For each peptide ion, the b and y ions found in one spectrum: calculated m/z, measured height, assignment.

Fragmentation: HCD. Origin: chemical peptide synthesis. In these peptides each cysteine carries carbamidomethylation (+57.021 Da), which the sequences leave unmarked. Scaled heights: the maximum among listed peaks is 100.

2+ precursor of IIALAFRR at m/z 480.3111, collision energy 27
- 175.119;76 "y1"
- 227.175;78 "b2"
- 275.166;4 "y4^2+"
- 298.213;53 "b3"
- 331.220;5 "y2"
- 331.708;16 "y5^2+"
- 367.227;64 "y6^2+"
- 411.297;7 "b4"
- 423.769;60 "y7^2+"
- 478.288;21 "y3"
- 482.334;4 "b5"
- 549.326;41 "y4"
- 662.410;26 "y5"
- 733.447;100 "y6"
- 785.503;51 "b7"
- 846.531;9 "y7"

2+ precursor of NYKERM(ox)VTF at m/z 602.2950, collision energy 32
- 166.086;43 "y1"
- 267.134;67 "y2"
- 278.114;34 "b2"
- 346.180;3 "b5^2+"
- 366.202;2 "y3"
- 406.208;4 "b3"
- 419.697;24 "b6^2+"
- 463.742;59 "y7^2+"
- 469.232;27 "b7^2+"
- 519.755;34 "b8^2+"
- 535.251;11 "b4"
- 545.273;37 "y8^2+"
- 669.339;22 "y5"
- 691.352;8 "b5"
- 798.381;77 "y6"
- 838.388;10 "b6"
- 926.476;100 "y7"
- 937.456;25 "b7"
- 1038.504;5 "b8"
- 1089.540;8 "y8"

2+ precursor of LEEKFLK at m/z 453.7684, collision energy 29
- 147.113;42 "y1"
- 243.134;43 "b2"
- 260.197;13 "y2"
- 332.705;2 "y5^2+"
- 372.177;5 "b3"
- 397.226;7 "y6^2+"
- 407.265;27 "y3"
- 500.271;10 "b4"
- 535.360;20 "y4"
- 647.340;24 "b5"
- 664.403;100 "y5"
- 760.424;12 "b6"
- 793.445;91 "y6"

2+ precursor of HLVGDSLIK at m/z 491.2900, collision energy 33
- 147.113;48 "y1"
- 251.150;100 "b2"
- 260.197;27 "y2"
- 305.153;1 "b6^2+"
- 350.219;12 "b3"
- 373.281;4 "y3"
- 407.240;2 "b4"
- 460.313;21 "y4"
- 522.267;14 "b5"
- 575.340;2 "y5"
- 609.299;32 "b6"
- 632.361;22 "y6"
- 722.383;43 "b7"
- 731.430;86 "y7"
- 835.467;9 "b8"
- 844.514;40 "y8"

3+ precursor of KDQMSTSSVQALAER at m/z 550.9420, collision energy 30
- 175.119;34 "y1"
- 244.129;10 "b2"
- 244.645;4 "y4^2+"
- 304.162;10 "y2"
- 344.193;3 "y6^2+"
- 375.199;46 "y3"
- 482.724;3 "b9^2+"
- 488.283;49 "y4"
- 503.228;5 "b4"
- 531.283;5 "y10^2+"
- 559.320;100 "y5"
- 582.272;5 "b11^2+"
- 590.260;4 "b5"
- 687.378;92 "y6"
- 691.308;8 "b6"
- 778.340;7 "b7"
- 865.372;29 "b8"
- 873.479;14 "y8"
- 964.440;14 "b9"

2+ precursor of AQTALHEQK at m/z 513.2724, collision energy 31
- 147.113;32 "y1"
- 200.103;57 "b2"
- 275.171;15 "y2"
- 301.151;9 "b3"
- 413.725;19 "y7^2+"
- 541.273;32 "y4"
- 654.357;16 "y5"
- 725.394;31 "y6"
- 826.442;100 "y7"

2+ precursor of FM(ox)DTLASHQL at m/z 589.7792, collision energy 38
- 132.102;15 "y1"
- 260.160;41 "y2"
- 295.111;52 "b2"
- 397.219;100 "y3"
- 410.138;34 "b3"
- 484.251;61 "y4"
- 511.186;11 "b4"
- 555.289;57 "y5"
- 668.373;35 "y6"
- 769.420;21 "y7"
- 884.447;39 "y8"
- 1031.483;8 "y9"

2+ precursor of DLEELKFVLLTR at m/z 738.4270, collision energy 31
- 175.119;16 "y1"
- 229.118;33 "b2"
- 276.167;7 "y2"
- 358.161;34 "b3"
- 389.251;11 "y3"
- 438.787;3 "y7^2+"
- 487.203;49 "b4"
- 495.329;7 "y8^2+"
- 502.335;21 "y4"
- 559.850;9 "y9^2+"
- 600.288;12 "b5"
- 601.403;34 "y5"
- 624.372;27 "y10^2+"
- 680.914;24 "y11^2+"
- 748.472;100 "y6"
- 875.451;9 "b7"
- 876.567;84 "y7"
- 974.519;9 "b8"
- 989.651;47 "y8"
- 1087.603;3 "b9"
- 1118.693;25 "y9"
- 1247.736;19 "y10"

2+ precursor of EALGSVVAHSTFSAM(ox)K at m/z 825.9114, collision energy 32
- 147.113;29 "y1"
- 201.087;100 "b2"
- 294.148;53 "y2"
- 314.171;16 "b3"
- 365.185;18 "y3"
- 371.193;14 "b4"
- 452.217;29 "y4"
- 458.225;20 "b5"
- 462.716;12 "y8^2+"
- 498.234;9 "y9^2+"
- 547.769;13 "y10^2+"
- 557.293;24 "b6"
- 597.303;8 "y11^2+"
- 599.286;18 "y5"
- 600.306;7 "b12^2+"
- 640.819;13 "y12^2+"
- 643.822;4 "b13^2+"
- 656.361;14 "b7"
- 669.330;43 "y13^2+"
- 700.333;19 "y6"
- 725.872;45 "y14^2+"
- 727.398;8 "b8"
- 761.390;11 "y15^2+"
- 787.365;54 "y7"
- 864.457;19 "b9"
- 924.424;74 "y8"
- 951.489;13 "b10"
- 995.461;93 "y9"
- 1052.537;7 "b11"
- 1094.530;72 "y10"
- 1193.598;25 "y11"
- 1199.605;15 "b12"
- 1280.630;14 "y12"
- 1286.638;7 "b13"
- 1337.652;40 "y13"
- 1357.675;9 "b14"
- 1450.736;6 "y14"
- 1504.710;4 "b15"

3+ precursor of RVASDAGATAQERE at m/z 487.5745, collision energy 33
- 148.060;3 "y1"
- 164.111;1 "b3^2+"
- 256.177;2 "b2"
- 265.140;2 "b5^2+"
- 281.135;4 "y4^2+"
- 300.659;12 "b6^2+"
- 304.162;12 "y2"
- 316.654;5 "y5^2+"
- 327.214;5 "b3"
- 329.169;10 "b7^2+"
- 364.688;4 "b8^2+"
- 367.177;6 "y6^2+"
- 402.696;1 "y7^2+"
- 414.246;4 "b4"
- 415.212;10 "b9^2+"
- 433.204;30 "y3"
- 450.730;1 "b10^2+"
- 529.273;95 "b5"
- 561.263;80 "y4"
- 579.281;1 "b12^2+"
- 600.310;23 "b6"
- 632.300;72 "y5"
- 657.331;100 "b7"
- 728.369;42 "b8"
- 733.348;52 "y6"
- 804.385;6 "y7"
- 829.416;5 "b9"
- 861.406;6 "y8"
- 900.453;1 "b10"
- 932.443;1 "y9"

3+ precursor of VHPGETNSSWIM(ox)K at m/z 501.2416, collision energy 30
- 147.113;16 "y1"
- 237.135;100 "b2"
- 294.148;44 "y2"
- 297.159;8 "y4^2+"
- 311.153;1 "b6^2+"
- 340.675;2 "y5^2+"
- 368.175;5 "b7^2+"
- 384.191;5 "y6^2+"
- 391.209;2 "b4"
- 407.232;45 "y3"
- 411.691;6 "b8^2+"
- 441.213;2 "y7^2+"
- 520.251;20 "b5"
- 593.312;54 "y4"
- 621.299;19 "b6"
- 633.295;7 "y11^2+"
- 680.344;35 "y5"
- 735.342;21 "b7"
- 767.376;37 "y6"
- 822.374;5 "b8"
- 881.419;7 "y7"
- 909.406;5 "b9"

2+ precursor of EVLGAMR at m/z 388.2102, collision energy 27
- 175.119;7 "y1"
- 229.118;12 "b2"
- 274.155;15 "y5^2+"
- 306.159;9 "y2"
- 377.197;12 "y3"
- 434.218;100 "y4"
- 547.302;69 "y5"
- 646.370;1 "y6"